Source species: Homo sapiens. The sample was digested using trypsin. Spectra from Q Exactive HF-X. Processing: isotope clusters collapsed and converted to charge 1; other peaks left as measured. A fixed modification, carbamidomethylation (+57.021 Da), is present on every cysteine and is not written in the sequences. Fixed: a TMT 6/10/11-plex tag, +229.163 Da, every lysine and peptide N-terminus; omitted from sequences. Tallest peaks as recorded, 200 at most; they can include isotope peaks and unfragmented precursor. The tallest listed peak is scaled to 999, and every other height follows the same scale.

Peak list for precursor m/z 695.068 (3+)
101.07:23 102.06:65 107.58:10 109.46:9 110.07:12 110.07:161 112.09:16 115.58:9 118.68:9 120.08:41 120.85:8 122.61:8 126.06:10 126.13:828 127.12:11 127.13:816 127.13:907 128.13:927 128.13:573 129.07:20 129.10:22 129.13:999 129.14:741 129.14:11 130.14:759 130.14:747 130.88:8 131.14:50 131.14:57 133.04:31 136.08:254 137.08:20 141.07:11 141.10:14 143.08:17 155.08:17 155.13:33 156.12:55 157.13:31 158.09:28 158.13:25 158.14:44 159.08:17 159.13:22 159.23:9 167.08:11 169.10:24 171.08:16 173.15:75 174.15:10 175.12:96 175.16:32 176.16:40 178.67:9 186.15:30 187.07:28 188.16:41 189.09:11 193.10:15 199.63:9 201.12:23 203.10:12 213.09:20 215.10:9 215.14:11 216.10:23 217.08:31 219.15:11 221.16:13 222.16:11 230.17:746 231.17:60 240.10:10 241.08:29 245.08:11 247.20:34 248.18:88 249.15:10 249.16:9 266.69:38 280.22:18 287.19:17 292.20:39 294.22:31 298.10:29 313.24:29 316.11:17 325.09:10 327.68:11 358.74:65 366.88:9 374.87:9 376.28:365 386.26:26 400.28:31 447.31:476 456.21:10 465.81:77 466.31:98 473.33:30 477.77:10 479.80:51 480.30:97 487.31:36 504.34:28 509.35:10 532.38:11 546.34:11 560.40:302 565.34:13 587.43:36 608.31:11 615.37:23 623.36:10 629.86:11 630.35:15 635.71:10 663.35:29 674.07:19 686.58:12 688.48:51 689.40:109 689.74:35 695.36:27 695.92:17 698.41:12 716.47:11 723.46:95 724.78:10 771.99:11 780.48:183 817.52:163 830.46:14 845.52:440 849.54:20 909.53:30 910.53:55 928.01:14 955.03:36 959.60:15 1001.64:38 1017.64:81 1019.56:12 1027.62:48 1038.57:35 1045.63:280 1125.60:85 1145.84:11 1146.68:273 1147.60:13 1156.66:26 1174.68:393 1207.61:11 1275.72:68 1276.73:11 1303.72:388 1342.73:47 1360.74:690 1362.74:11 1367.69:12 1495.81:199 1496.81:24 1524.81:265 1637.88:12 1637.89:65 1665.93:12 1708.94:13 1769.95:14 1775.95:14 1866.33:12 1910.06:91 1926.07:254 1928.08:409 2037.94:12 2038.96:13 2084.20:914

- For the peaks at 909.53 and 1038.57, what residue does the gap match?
  Delta = 129.04; match: glutamate (E) (residue mass 129.04).

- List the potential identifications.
  KEELSEEGYLAK, probability 99%

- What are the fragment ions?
  - E immonium, 102.06
- reporter, 126.13
- reporter, 127.12
- reporter, 127.13
- reporter, 127.13
- reporter, 128.13
- reporter, 128.13
- reporter, 129.13
- reporter, 129.14
- reporter, 129.14
- reporter, 130.14
- reporter, 130.14
- reporter, 131.14
- reporter, 131.14
- Y immonium, 136.08
- Y immonium+i, 137.08
- internal-EG-CO, 159.08
- internal-EG, 187.07
- internal-SE-CO, 189.09
- internal-LS, 201.12
- internal-SE, 217.08
- intact tag, 230.17
- intact tag+i, 231.17
- b(1)^2, 294.22
- internal-EEG-H2O, 298.10
- internal-EEG, 316.11
- b(2)^2, 358.74
- y(1), 376.28
- y(2), 447.31
- b(4)^2, 479.80
- y(3), 560.40
- b(1), 587.43
- a(2), 688.48
- precursor-NH3^3, 689.40
- precursor-NH3^3+i, 689.74
- b(2), 716.47
- y(4), 723.46
- y(5), 780.48
- a(3), 817.52
- b(3), 845.52
- y(6), 909.53
- a(5), 1017.64
- b(5)-H2O, 1027.62
- y(7), 1038.57
- b(5), 1045.63
- y(8), 1125.60
- a(6), 1146.68
- b(6)-H2O, 1156.66
- b(6), 1174.68
- a(7), 1275.72
- a(7)+i, 1276.73
- b(7), 1303.72
- b(8)-H2O, 1342.73
- b(8), 1360.74

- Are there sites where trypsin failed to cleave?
  Yes, 1; the enzyme did not cut after K1.

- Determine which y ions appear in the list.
  y1, y2, y3, y4, y5, y6, y7 and y8.

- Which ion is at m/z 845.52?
  What appears at m/z 845.52 is b(3), namely the first 3 residues (KEE), charge 1+.

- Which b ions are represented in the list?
  b1, b2, b3, b4, b5, b6, b7 and b8.